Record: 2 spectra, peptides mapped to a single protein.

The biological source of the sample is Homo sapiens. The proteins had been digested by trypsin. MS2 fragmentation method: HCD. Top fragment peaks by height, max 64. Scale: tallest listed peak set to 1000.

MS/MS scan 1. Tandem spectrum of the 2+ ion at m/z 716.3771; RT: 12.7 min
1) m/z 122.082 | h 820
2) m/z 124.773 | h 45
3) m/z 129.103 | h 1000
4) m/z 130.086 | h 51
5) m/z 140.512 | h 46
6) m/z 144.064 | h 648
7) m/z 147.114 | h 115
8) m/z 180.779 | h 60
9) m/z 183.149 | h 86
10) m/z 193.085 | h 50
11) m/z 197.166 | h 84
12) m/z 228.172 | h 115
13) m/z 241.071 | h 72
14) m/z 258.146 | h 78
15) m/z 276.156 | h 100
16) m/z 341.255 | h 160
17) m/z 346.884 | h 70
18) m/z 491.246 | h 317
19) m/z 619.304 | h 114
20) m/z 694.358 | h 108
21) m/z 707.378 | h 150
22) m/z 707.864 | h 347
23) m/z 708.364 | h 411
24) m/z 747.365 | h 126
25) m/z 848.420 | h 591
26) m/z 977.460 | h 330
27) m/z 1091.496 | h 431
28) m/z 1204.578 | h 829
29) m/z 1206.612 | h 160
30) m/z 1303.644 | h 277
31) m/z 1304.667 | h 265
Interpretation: KVLNETQQSQEK
Est. probability: 0.99
Close rivals: none
What each peak is: 129.103 y1-18 | 130.086 y1-17 | 147.114 y1 | 228.172 b2 | 258.146 y2-18 | 276.156 y2 | 341.255 b3 | 491.246 y4 | 619.304 y5 | 707.378 parent-18^2 | 707.864 parent-17^2 | 708.364 parent-17^2 isotope | 747.365 y6 | 848.420 y7 | 977.460 y8 | 1091.496 y9 | 1204.578 y10 | 1303.644 y11

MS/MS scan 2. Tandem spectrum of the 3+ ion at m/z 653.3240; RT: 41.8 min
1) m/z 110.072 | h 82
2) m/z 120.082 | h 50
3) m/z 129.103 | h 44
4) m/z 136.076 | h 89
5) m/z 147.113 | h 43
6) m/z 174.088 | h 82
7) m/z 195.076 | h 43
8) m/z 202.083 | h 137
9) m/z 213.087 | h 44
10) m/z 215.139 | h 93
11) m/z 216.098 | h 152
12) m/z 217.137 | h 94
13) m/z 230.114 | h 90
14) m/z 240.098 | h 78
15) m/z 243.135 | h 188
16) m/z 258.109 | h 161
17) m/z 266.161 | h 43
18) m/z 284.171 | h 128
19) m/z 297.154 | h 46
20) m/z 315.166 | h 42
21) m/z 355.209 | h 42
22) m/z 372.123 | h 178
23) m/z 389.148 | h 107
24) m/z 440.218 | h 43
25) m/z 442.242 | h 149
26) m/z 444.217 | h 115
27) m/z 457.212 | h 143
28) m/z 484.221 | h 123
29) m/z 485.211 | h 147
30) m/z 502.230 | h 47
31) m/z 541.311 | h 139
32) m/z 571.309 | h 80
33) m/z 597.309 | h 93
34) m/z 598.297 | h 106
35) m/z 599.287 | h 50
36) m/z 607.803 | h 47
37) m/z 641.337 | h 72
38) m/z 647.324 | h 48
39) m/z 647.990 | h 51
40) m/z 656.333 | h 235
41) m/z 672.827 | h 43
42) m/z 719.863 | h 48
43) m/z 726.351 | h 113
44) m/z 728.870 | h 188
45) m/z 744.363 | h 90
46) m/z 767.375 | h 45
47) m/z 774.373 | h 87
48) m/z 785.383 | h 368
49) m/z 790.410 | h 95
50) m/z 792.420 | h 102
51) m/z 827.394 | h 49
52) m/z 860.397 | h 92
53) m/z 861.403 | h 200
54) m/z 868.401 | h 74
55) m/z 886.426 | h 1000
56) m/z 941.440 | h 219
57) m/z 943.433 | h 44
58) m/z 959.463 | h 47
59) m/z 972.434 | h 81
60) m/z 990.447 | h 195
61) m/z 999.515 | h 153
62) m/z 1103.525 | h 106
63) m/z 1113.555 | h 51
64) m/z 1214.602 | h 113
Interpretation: QEMILETNITEDVSAHK
Est. probability: 0.99
Close rivals: none
What each peak is: 110.072 imm H | 129.103 y1-18 | 147.113 y1 | 215.139 int. IT | 216.098 int. TN | 230.114 a2 | 240.098 b2-18 | 243.135 int. LE | 258.109 b2 | 266.161 y2-18 | 284.171 y2 | 355.209 y3 | 372.123 b3-17 | 389.148 b3 | 442.242 y4 | 484.221 b4-18 | 485.211 b4-17 | 502.230 b4 | 541.311 y5 | 597.309 b5-18 | 598.297 b5-17 | 599.287 y11-17^2 | 607.803 y11^2 | 647.324 parent-18^3 | 656.333 y6 | 719.863 y13-18^2 | 726.351 b6-18 | 728.870 y13^2 | 744.363 b6 | 767.375 y7-18 | 785.383 y7 | 827.394 b7-18 | 886.426 y8 | 941.440 b8-18 | 959.463 b8 | 999.515 y9 | 1113.555 y10 | 1214.602 y11

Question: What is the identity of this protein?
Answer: Spermatogenic leucine zipper protein 1 (SPZ1, Q9BXG8).

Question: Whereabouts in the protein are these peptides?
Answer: QEMILETNITEDVSAHK (142-158), KVLNETQQSQEK (218-229).

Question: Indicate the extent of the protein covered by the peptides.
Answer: They account for 29 of the protein's 430 residues (7%).